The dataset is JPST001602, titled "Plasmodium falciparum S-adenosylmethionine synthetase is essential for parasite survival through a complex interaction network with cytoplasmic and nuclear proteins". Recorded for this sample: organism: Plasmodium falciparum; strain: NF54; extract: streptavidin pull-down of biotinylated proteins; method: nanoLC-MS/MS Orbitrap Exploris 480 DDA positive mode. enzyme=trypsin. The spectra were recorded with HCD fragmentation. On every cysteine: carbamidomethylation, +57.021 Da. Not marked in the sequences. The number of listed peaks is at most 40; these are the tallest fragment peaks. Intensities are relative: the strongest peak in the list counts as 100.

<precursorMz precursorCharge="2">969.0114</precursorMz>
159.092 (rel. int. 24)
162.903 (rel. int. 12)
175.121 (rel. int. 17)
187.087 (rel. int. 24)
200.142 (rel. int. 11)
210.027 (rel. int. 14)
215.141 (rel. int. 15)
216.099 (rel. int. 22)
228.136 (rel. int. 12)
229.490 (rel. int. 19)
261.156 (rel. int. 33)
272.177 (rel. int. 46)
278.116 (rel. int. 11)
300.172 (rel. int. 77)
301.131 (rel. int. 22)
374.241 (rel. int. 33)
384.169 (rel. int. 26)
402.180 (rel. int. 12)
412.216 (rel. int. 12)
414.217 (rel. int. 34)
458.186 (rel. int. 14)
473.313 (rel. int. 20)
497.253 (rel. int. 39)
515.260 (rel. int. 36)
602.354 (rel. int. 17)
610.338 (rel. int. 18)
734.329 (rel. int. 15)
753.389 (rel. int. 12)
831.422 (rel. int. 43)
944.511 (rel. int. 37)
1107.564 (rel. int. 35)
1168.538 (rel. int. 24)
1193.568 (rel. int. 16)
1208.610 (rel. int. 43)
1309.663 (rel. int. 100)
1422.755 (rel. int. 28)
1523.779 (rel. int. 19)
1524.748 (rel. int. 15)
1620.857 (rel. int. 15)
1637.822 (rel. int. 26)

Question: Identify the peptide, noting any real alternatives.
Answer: IWNTLTTYINDEVINK (confidence 0.99)

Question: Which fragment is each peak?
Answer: immonium W at 159.092; internal IN-CO at 200.142; internal TL at 215.141; internal NT at 216.099; internal IN at 228.136; y2 at 261.156; a2 at 272.177; b2 at 300.172; internal WN at 301.131; y3 at 374.241; internal WNT-H2O at 384.169; internal WNT at 402.180; b3 at 414.217; internal NDEV at 458.186; y4 at 473.313; b4-H2O at 497.253; b4 at 515.260; y5 at 602.354; b5-H2O at 610.338; y13-H2O²⁺ at 753.389; y7 at 831.422; y8 at 944.511; y9 at 1107.564; y10 at 1208.610; y11 at 1309.663; y12 at 1422.755; y13 at 1523.779; y14 at 1637.822

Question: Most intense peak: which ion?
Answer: At m/z 1309.663: y11, corresponding to the last 11 residues (TTYINDEVINK), charge 1+.

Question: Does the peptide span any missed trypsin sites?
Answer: Missed cleavages: none.

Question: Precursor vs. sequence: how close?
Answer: A theoretical m/z of 969.0044 puts the error at +7.3 ppm.

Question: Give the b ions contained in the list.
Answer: b2, b3 and b4.